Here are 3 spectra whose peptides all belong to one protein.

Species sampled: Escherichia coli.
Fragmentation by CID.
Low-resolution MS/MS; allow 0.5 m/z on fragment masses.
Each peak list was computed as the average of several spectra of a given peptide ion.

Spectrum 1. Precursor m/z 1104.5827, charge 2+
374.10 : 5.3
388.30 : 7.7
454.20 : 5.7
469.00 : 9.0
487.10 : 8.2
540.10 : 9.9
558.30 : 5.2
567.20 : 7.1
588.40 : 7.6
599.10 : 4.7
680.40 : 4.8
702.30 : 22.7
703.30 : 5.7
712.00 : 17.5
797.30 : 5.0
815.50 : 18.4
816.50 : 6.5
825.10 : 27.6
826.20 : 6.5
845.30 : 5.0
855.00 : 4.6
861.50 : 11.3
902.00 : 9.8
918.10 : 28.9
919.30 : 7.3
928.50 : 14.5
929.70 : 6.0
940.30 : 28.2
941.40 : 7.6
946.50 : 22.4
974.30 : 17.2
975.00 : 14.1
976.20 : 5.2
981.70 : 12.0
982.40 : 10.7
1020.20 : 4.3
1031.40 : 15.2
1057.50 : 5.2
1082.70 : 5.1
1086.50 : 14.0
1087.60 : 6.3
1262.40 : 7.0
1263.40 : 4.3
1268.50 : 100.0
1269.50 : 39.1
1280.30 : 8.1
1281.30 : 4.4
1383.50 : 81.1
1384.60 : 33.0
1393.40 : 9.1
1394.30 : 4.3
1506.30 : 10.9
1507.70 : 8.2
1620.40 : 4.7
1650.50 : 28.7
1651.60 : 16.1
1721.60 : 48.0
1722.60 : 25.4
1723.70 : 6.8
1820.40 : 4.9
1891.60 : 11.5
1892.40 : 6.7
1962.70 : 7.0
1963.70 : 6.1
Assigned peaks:
469.00 → b(4)
540.10 → b(5)
588.40 → y(6)
702.30 → y(7)
703.30 → y(7) isotope
712.00 → b(7)
815.50 → y(8)
816.50 → y(8) isotope
825.10 → b(8)
826.20 → b(8) isotope
861.50 → y(17)-H2O(2+)
928.50 → y(9)
940.30 → b(9)
941.40 → b(9) isotope
974.30 → y(19)-H2O(2+)
1057.50 → y(10)
1262.40 → b(12)-H2O
1268.50 → y(12)
1269.50 → y(12) isotope
1280.30 → b(12)
1281.30 → b(12) isotope
1383.50 → y(13)
1384.60 → y(13) isotope
1393.40 → b(13)
1394.30 → b(13) isotope
1506.30 → b(14)
1620.40 → b(15)
1891.60 → b(18)
1892.40 → b(18) isotope
1962.70 → b(19)
1963.70 → b(19) isotope
Proposed peptide: E(-18.01)MLIADGIDPNELLNSLAAVK (high)

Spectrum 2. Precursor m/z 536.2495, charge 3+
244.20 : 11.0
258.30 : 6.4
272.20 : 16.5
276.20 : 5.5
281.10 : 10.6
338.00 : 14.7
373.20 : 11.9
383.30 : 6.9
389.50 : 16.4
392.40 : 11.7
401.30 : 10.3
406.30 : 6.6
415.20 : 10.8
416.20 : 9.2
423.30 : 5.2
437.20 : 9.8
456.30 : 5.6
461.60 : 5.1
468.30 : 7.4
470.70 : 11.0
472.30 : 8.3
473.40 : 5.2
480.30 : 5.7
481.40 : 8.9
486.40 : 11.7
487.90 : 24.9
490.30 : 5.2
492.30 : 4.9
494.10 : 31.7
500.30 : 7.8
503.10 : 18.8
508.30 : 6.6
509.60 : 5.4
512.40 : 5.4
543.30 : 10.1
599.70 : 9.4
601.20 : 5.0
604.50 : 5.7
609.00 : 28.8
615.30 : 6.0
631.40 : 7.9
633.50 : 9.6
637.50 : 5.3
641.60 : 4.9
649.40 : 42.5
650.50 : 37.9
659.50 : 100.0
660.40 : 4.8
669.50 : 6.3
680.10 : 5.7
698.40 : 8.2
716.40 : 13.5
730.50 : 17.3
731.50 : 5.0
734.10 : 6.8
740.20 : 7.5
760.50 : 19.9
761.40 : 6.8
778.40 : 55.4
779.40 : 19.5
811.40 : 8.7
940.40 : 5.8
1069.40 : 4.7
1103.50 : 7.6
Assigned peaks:
244.20 → a(2)
258.30 → y(2)-H2O
272.20 → b(2)
276.20 → y(2)
373.20 → b(3)
406.30 → b(7)-H2O(2+)
415.20 → b(7)(2+)
468.30 → b(4)-H2O
486.40 → b(4)
487.90 → y(8)-H2O(2+)
609.00 → y(10)-H2O(2+)
615.30 → b(5)
631.40 → y(5)-H2O
649.40 → y(5)
659.50 → y(11)-H2O(2+)
698.40 → b(6)-H2O
716.40 → b(6)
778.40 → y(6)
779.40 → y(6) isotope
Proposed peptide: E(-18.01)C(+57.02)TLETLEEMLEK (high)

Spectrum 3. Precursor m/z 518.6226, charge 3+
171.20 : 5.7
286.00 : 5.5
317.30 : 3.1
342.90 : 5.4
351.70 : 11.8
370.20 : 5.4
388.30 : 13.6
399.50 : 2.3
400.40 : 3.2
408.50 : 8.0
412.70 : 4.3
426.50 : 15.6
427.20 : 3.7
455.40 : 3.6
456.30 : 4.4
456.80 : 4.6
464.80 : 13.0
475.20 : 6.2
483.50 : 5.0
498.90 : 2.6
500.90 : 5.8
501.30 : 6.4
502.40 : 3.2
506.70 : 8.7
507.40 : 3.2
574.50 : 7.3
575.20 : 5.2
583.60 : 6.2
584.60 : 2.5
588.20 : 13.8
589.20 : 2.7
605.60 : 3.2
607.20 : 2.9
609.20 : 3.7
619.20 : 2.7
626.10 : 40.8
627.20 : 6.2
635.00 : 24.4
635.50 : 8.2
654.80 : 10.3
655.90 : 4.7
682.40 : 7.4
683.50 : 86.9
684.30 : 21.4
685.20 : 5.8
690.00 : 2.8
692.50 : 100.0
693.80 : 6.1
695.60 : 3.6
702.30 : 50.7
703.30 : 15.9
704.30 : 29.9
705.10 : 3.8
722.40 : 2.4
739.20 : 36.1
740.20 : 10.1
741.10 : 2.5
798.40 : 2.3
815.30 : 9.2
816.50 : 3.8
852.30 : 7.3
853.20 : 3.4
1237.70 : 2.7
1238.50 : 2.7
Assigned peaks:
286.00 → b(3)
351.70 → y(7)(2+)
388.30 → y(4)
426.50 → b(8)(2+)
464.80 → y(9)(2+)
501.30 → y(5)
588.20 → y(6)
589.20 → y(6) isotope
609.20 → b(6)-NH3
619.20 → b(12)(2+)
626.10 → b(6)
627.20 → b(6) isotope
635.00 → y(12)(2+)
654.80 → b(13)(2+)
683.50 → y(13)-H2O(2+)
692.50 → y(13)(2+)
702.30 → y(7)
703.30 → y(7) isotope
704.30 → b(14)(2+)
739.20 → b(7)
740.20 → b(7) isotope
815.30 → y(8)
852.30 → b(8)
853.20 → b(8) isotope
Proposed peptide: GIDPNELLNSLAAVK (high)

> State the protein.
DNA-binding protein H-NS (hns, P0ACF8).

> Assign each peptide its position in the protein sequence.
ECTLETLEEMLEK (20-32), EMLIADGIDPNELLNSLAAVK (63-83), GIDPNELLNSLAAVK (69-83).

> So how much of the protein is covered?
25%, that is 34 of 137 residues.